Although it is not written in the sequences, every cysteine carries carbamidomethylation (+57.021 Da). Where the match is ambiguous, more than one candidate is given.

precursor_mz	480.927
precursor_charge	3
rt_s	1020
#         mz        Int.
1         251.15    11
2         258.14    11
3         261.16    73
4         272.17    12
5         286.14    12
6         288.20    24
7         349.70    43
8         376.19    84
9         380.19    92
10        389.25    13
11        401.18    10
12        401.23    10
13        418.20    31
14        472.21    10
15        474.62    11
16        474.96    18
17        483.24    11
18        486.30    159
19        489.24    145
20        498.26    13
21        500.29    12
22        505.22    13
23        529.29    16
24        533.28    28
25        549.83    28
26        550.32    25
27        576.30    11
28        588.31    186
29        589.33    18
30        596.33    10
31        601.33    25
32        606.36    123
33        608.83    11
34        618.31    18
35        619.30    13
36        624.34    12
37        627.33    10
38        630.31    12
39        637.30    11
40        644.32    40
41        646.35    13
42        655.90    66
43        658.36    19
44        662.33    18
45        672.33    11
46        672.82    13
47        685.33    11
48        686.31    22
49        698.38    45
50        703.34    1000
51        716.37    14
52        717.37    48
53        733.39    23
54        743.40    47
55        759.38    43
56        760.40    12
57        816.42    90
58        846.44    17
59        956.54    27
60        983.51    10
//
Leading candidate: LSEKADVPDPTLR
Match confidence: fairly high, 90%
Mods: none | Theoretical neutral mass: 1439.7620 Da | Share of listed intensity explained: 14% | Bond coverage: 7 of 12 | Source protein: Alkaline phosphatase (MXAN_1389, Q1DCH7) | Location: 565-577 | Observed mass: 1439.759 Da | Order not fixed by the main ion series: L1-K4, A5-D6, L12-R13
Fragment ions:
ion	m/z
y2	288.20
y6 2+	349.70
y3	389.25
y4	486.30
y5	601.33
b6	644.32
y6	698.38
b7	743.40
y9	983.51

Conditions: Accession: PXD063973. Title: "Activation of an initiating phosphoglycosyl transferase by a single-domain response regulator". Species sampled: Myxococcus xanthus DK 1622. Proteolysis: trypsin. Instrument used: Orbitrap Exploris 480. Fragmentation used: HCD.